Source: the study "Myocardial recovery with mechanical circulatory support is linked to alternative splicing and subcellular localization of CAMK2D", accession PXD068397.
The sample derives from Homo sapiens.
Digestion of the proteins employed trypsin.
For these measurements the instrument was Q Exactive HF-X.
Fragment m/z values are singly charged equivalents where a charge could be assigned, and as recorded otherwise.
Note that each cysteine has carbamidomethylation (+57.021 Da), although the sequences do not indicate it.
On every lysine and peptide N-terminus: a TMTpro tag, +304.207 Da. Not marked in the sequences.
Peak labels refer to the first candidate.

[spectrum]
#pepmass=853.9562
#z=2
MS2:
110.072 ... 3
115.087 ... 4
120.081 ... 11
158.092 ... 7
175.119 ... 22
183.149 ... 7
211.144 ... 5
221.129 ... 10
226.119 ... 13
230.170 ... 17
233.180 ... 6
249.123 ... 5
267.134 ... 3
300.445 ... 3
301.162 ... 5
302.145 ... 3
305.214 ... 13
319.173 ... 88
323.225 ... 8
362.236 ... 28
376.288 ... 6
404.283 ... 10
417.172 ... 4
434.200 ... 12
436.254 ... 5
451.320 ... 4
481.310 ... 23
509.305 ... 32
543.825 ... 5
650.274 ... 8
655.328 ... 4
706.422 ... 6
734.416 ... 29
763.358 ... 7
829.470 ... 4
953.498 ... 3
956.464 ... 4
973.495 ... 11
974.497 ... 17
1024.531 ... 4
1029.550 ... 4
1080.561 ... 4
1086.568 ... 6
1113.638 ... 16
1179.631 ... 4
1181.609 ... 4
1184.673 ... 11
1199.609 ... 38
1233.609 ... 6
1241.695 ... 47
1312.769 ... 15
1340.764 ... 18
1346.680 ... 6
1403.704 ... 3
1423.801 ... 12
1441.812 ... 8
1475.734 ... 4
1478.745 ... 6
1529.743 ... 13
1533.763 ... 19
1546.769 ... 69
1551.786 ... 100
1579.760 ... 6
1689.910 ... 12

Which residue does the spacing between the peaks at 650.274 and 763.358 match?
It works out to 113.084, which fits leucine or isoleucine (L/I) (residue mass 113.084).

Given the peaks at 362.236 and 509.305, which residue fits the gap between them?
They sit 147.069 apart, and that matches phenylalanine (F) (residue mass 147.068).

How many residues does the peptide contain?
It contains 13 residues.

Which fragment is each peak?
y1 +R (175.12), y3 +GS (319.17), y4 +D (434.20), y6 +SE (650.27), y7 +L (763.36), y9 +PI (973.50), b1 +G (362.24), b2 +F (509.31), b4 +PQ (734.42), y1-NH3 (158.09), y3-H2O (301.16), y3-NH3 (302.15), y4-NH3 (417.17), y9-NH3 (956.46), a2 (481.31), a4 (706.42), int PQPI (436.25), int PILSED (655.33), imm(F) (120.08), whole tag (305.21)

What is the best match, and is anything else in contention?
1) GFPQPILSEDGSR - 0.99

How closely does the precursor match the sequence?
Taking 853.9553 as the calculated m/z, the error equals +1.1 ppm.

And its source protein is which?
Myoferlin (MYOF, Q9NZM1), residues 1685 to 1697.

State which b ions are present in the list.
b1, b2 and b4.

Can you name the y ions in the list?
y1, y3, y4, y6, y7 and y9.